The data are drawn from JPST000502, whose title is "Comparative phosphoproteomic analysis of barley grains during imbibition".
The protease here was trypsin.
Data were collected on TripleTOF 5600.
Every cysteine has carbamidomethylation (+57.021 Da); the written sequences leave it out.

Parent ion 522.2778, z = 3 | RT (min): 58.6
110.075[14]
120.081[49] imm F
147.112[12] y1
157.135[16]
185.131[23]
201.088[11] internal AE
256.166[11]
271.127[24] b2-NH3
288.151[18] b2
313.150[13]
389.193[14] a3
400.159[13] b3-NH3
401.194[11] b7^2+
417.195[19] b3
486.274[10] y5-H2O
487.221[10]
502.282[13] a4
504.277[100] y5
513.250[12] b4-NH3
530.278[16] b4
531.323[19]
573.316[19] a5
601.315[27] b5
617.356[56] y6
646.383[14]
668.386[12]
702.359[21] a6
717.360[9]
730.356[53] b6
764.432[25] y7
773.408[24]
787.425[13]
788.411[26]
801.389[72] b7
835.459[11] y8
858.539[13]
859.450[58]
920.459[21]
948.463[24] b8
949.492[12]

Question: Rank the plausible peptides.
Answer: MREIAEAFLGNSVK
Confidence: confident